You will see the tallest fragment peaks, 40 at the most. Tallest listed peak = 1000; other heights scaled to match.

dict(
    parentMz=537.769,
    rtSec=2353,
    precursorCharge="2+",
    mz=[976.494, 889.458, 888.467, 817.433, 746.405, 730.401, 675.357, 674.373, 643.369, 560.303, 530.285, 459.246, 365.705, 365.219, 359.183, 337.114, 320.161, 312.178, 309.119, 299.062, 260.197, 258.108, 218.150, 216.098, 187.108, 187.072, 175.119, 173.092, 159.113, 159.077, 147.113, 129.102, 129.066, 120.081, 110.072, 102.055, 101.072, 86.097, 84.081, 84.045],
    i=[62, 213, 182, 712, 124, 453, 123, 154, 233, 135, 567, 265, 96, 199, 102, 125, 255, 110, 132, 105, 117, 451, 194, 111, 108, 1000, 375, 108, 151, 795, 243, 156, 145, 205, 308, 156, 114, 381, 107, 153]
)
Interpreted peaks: 86.097 (Imm-L/I), 110.072 (Imm-H), 120.081 (Imm-F), 159.077 (a2), 175.119 (y1), 187.072 (b2), 258.108 (b3), 312.178 (y2), 365.705 (y6^2), 459.246 (y3), 530.285 (y4), 643.369 (y5), 730.401 (y6), 817.433 (y7), 888.467 (y8)
Candidate: DAASSLAFHR
Posterior probability: 99%
Mods: none; Intensity explained: 63%; Bonds covered: 8 of 9; Measured neutral mass: 1073.523 Da; Order not fixed by the main ion series: D1-A2

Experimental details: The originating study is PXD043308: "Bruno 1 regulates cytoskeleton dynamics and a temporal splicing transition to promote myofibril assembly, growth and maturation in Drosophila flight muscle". In terms of species, the sample is from Drosophila melanogaster. Sample details: material: flight muscle. Protein digestion was performed with trypsin. Acquired on Q Exactive HF with HCD.